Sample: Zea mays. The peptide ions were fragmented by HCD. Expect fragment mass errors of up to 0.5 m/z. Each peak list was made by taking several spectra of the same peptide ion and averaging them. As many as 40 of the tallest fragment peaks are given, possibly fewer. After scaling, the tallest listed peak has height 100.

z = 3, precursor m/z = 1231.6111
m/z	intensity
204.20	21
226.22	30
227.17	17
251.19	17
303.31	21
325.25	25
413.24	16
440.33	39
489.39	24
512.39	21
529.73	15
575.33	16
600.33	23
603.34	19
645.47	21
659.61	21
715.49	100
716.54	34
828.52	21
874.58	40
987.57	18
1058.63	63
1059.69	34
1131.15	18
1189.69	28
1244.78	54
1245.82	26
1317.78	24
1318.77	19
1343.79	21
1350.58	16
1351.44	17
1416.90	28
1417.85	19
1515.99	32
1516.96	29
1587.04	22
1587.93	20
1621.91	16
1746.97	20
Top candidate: FRELVNDLAMQ(deam)VVAC(cam)PQVDYVSVDDIPESVVGK - 55% or FRELVNDLAMQVVAC(cam)PQ(deam)VDYVSVDDIPESVVGK - 35%
Labelled peaks, assuming the first: y7 = 715.49, y10 or b9 = 1058.63, y12 = 1244.78, b7 or b15++ = 874.58, y7 M+1 = 716.54, y28-H2O++ = 1515.99, b10 = 1189.69, y12 M+1 = 1245.82, y5 = 489.39, y6-H2O = 600.33, y2 = 204.20, y8 = 828.52, y13 = 1343.79, y3 = 303.31, b5 = 645.47, b8 = 987.57, y15 = 1621.91, b9++ or y10++ = 529.73